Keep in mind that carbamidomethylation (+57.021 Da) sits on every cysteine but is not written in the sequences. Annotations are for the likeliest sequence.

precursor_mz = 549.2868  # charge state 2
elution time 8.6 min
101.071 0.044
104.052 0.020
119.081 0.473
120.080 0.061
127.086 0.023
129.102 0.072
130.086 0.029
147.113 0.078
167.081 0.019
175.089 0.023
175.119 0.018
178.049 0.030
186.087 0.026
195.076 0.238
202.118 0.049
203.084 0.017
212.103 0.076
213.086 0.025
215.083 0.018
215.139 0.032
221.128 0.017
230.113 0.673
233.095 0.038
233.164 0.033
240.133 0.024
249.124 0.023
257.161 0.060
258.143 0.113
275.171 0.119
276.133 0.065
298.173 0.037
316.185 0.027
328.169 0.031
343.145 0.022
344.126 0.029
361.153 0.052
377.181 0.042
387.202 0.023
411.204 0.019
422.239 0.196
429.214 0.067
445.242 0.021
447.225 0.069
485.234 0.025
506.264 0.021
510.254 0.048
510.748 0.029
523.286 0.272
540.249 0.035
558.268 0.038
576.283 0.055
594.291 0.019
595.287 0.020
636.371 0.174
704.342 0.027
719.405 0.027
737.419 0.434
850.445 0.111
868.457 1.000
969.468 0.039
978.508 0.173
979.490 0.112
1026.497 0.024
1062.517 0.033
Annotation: 147.113: y1 +K; 275.171: y2 +Q; 422.239: y3 +F; 523.286: y4 +T; 636.371: y5 +L; 737.419: y6 +T; 868.457: y7 +M; 230.113: b2 +TQ; 361.153: b3 +M; 129.102: y1-H2O; 130.086: y1-NH3; 257.161: y2-H2O; 258.143: y2-NH3; 506.264: y4-NH3; 719.405: y6-H2O; 850.445: y7-H2O; 978.508: y8-H2O; 979.490: y8-NH3; 212.103: b2-H2O; 213.086: b2-NH3; 343.145: b3-H2O; 344.126: b3-NH3; 202.118: a2; 215.083: int MT-H2O; 215.139: int TL; 221.128: int TF-CO; 233.095: int MT; 249.124: int TF; 276.133: int FQ; 298.173: int TLT-H2O; 316.185: int TLT; 377.181: int TFQ; 447.225: int MTLT; 101.071: imm. Q; 104.052: imm. M; 120.080: imm. F
Best match: TQMTLTFQK
ID confidence: 99%
Runners-up: none
Calculated monoisotopic mass: 1096.5587 Da
Precursor error: +0.3 ppm
Precursor neutral mass: 1096.559 Da

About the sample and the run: Digestion protease: trypsin. Measurements were performed with Orbitrap Fusion Lumos as the instrument.